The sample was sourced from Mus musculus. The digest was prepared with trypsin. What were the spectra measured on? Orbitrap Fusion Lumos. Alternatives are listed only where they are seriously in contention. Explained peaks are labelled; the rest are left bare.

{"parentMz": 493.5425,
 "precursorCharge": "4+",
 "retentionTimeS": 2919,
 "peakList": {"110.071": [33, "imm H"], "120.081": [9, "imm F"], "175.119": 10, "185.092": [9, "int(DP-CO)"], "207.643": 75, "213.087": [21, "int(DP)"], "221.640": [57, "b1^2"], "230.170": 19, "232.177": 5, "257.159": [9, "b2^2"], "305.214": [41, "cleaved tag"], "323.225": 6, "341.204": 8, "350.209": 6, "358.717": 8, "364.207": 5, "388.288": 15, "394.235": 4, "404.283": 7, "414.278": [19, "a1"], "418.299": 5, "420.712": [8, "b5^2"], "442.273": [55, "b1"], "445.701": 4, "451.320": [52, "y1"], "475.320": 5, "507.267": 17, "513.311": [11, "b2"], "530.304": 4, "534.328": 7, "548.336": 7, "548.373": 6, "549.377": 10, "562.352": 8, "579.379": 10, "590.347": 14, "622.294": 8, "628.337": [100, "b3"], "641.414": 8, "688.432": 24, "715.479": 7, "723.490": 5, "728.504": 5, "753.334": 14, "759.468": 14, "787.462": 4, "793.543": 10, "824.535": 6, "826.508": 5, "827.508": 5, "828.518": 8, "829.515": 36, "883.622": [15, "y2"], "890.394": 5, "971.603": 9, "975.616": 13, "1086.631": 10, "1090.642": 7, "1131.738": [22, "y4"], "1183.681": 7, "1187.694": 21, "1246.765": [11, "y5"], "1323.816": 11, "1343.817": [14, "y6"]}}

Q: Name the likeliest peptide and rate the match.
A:
#1 (+304.21)-HADPDFTK(+304.21)K(+304.21), probability 99%

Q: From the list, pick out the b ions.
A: b1, b2, b3 and b5.

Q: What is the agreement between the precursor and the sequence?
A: Using the theoretical m/z of 493.5425, one obtains an error of +0.1 ppm.

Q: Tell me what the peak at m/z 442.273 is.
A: The ion b1 accounts for m/z 442.273: the first residue (H), charge 1+.